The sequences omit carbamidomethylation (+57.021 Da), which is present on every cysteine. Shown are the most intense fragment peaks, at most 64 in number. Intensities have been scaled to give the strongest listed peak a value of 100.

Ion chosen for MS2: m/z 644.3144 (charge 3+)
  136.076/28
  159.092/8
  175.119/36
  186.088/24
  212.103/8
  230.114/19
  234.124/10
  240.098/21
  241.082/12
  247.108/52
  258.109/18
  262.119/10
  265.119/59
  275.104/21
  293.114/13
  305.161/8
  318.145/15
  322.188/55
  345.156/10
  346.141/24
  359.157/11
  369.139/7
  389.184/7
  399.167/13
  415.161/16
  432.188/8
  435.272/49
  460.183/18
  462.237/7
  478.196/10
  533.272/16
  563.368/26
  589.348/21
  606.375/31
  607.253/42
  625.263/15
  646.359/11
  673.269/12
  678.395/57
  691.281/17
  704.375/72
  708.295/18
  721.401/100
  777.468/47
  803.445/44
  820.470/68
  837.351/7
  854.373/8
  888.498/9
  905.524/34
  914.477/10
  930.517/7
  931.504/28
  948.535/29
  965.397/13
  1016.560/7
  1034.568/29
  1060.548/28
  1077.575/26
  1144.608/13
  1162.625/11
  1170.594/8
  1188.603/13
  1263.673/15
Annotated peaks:
- y1, 175.119
- y2, 322.188
- y3, 435.272
- y4, 606.375
- y5, 721.401
- y6, 820.470
- y7, 948.535
- y8, 1077.575
- b2, 293.114
- b4, 478.196
- b5, 625.263
- b7, 854.373
- y2-NH3, 305.161
- y4-NH3, 589.348
- y5-NH3, 704.375
- y6-NH3, 803.445
- y7-H2O, 930.517
- y7-NH3, 931.504
- y8-NH3, 1060.548
- y9-NH3, 1188.603
- b2-H2O, 275.104
- b3-H2O, 346.141
- b4-H2O, 460.183
- b5-H2O, 607.253
- b6-H2O, 708.295
- b7-NH3, 837.351
- b8-H2O, 965.397
- a2, 265.119
- int(AN), 186.088
- int(TQ-H2O), 212.103
- int(TQ), 230.114
- int(NF-CO), 234.124
- int(QE-H2O), 240.098
- int(QE), 258.109
- int(NF), 262.119
- int(TQE), 359.157
- immonium Y, 136.076
Top candidate: EYANFTQEQVDK[+43.0058]IFR - 90%
Error: -0.4 ppm | Bonds covered: 11 of 14 | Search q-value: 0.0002 | Order taken from the database: E1-Y2, A3-N4, T6-Q7

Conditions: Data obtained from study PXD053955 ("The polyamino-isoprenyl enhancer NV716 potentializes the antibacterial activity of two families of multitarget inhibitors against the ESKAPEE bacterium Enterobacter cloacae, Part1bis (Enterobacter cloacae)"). Sample: Enterobacter cloacae. The sample: strain: ATCC 23355; material: cell lysate; extract: streptavidin enrichment of click-labelled proteins. Proteins were subjected to digestion with trypsin. Instrument: Q Exactive Plus. These are deconvoluted peaks, so an ion of higher charge, the precursor included, can appear at its 1+ m/z.